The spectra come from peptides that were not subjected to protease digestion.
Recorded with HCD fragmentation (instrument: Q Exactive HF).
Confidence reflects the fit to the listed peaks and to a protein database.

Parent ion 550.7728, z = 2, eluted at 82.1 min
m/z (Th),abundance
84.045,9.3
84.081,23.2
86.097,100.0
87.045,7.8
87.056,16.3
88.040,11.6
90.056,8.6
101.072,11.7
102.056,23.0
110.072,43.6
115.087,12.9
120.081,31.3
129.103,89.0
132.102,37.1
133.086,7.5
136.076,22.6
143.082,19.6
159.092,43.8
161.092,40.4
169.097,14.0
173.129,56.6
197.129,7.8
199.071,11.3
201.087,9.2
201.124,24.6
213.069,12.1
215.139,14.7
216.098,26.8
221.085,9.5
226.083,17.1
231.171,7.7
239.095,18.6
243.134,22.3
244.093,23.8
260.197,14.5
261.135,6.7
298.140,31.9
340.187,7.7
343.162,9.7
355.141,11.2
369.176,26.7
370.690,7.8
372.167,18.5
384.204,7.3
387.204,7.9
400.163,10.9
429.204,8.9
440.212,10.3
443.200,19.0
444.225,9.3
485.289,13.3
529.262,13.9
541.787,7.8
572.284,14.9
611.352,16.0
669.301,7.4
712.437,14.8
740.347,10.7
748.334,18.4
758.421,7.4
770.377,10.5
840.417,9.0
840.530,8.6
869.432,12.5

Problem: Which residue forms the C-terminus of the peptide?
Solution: Alanine (A)

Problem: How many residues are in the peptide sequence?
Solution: Its length is 11 residues.

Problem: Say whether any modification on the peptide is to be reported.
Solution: Modifications to report: none.

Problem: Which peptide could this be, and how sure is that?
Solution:
1. SLWGQPAEAAA 99%

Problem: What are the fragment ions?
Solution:
* 84.045 = immonium E-H2O
* 86.097 = immonium L/I
* 90.056 = y1+
* 101.072 = immonium Q
* 102.056 = immonium E
* 143.082 = y2-H2O+
* 159.092 = immonium W
* 161.092 = y2+
* 173.129 = a2+
* 201.124 = b2+
* 298.140 = internal PAE
* 343.162 = y4-H2O+
* 369.176 = internal PAEA
* 372.167 = internal WGQ
* 387.204 = b3+
* 440.212 = internal PAEAA
* 444.225 = b4+
* 529.262 = y6+
* 572.284 = b5+